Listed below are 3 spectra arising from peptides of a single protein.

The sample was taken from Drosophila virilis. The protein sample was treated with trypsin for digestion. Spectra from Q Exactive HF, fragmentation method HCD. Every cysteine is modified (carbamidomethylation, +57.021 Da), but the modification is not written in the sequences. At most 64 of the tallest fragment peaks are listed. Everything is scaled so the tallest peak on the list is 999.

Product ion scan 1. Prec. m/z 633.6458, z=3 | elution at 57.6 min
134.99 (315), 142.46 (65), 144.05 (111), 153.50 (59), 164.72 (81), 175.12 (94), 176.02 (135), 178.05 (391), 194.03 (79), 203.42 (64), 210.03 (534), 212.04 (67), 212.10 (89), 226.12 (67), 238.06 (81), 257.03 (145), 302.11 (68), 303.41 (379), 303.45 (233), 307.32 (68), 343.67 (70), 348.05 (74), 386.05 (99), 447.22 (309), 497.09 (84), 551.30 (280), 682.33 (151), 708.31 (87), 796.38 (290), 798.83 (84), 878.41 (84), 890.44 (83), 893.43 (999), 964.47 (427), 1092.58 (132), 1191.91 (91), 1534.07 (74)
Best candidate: KDWYDVKAPNMFQTR
Posterior probability: 0.99
What each peak is: 175.12 y1, 551.30 y4, 682.33 y5, 796.38 y6, 893.43 y7, 447.22 y7 2+, 964.47 y8, 1092.58 y9, 708.31 b5, 226.12 b2-H2O, 212.10 internal PN

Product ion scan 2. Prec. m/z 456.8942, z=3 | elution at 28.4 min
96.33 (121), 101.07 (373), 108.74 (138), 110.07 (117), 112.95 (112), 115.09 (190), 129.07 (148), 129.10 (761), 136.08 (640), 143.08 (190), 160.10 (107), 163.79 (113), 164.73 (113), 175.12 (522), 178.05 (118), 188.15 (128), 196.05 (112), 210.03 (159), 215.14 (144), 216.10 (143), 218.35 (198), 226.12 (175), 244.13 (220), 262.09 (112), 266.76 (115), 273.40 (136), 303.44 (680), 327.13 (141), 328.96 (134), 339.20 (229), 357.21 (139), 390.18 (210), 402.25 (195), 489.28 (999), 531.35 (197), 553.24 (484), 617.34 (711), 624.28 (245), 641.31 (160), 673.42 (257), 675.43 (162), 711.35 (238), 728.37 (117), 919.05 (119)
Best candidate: KTCYAQQSQVR
Posterior probability: 0.99
What each peak is: 175.12 y1, 402.25 y3, 489.28 y4, 617.34 y5, 553.24 b4, 624.28 b5, 728.37 y6-NH3, 101.07 immonium Q, 136.08 immonium Y

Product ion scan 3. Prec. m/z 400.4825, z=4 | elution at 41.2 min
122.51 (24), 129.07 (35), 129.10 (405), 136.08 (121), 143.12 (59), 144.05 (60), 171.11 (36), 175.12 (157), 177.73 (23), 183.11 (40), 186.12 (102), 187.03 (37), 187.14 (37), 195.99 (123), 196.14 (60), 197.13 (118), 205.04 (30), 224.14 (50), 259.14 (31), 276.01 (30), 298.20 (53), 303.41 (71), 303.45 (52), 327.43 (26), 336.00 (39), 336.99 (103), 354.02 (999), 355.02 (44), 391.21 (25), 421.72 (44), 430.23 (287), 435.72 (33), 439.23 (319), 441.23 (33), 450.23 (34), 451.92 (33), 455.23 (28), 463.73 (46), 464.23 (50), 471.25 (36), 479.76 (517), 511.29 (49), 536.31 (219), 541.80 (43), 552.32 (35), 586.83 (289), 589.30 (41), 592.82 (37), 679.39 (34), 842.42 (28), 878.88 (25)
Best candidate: QIGKTLVNRTQGQR
Posterior probability: 0.99
What each peak is: 175.12 y1, 589.30 y5, 430.23 y7 2+, 479.76 y8 2+, 536.31 y9 2+, 586.83 y10 2+, 679.39 y12 2+, 842.42 y7-NH3, 421.72 y7-NH3 2+, 471.25 y8-NH3 2+, 224.14 b2-H2O, 511.29 b5-NH3

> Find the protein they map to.
Small ribosomal subunit protein eS1 (RpS3A, B4MEW8).

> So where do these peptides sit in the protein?
KDWYDVKAPNMFQTR (28-42), QIGKTLVNRTQGQR (43-56), KTCYAQQSQVR (155-165).

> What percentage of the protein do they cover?
Coverage by residue: 40 of 268 (15%).